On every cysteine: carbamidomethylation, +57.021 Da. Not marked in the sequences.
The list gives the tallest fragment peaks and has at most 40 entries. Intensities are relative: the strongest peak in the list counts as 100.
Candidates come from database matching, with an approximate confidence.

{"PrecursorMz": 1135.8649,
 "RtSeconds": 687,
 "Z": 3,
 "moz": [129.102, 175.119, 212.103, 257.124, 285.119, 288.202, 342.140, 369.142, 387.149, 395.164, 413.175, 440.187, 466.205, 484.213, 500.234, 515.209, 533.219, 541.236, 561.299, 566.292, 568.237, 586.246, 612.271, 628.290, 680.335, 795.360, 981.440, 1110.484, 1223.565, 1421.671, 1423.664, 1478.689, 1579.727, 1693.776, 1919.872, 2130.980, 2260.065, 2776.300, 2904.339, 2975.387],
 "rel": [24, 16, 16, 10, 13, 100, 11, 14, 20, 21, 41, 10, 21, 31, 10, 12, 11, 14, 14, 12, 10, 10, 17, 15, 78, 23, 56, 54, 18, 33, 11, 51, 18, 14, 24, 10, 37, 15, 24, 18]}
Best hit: GSGTGAAGASDTTIKPNPENTGPTLEWDNYDLR [very strong]
Modified residues: none; Molecular formula: C144H221N41O55; Theoretical neutral mass: 3404.5757 Da; Explained intensity: 75%; Backbone bonds with an ion: 17 of 32; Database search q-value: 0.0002; Order not shown by the fragments: G1-A6, G8-A9, S10-K15, P16-N17, P18-E19, P23-T24, Y30-D31
Identified fragments: y1 at 175.119, internal-PN at 212.103, internal-GAAG at 257.124, b4-H2O at 285.119, y2 at 288.202, b5-H2O at 342.140, b6-H2O at 413.175, b7-H2O at 484.213, b8-H2O at 541.236, y4 at 566.292, b9-H2O at 612.271, y5 at 680.335, y6 at 795.360, y7 at 981.440, y8 at 1110.484, y9 at 1223.565, y11 at 1421.671, y12 at 1478.689, y13 at 1579.727, y14 at 1693.776, y16 at 1919.872, y18 at 2130.980, y24 at 2776.300, y26 at 2904.339, y27 at 2975.387

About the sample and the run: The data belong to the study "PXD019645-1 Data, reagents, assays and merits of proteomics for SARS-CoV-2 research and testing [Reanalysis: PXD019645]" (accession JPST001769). The sample was digested using trypsin. The experiment used Orbitrap Fusion Lumos as its mass spectrometer.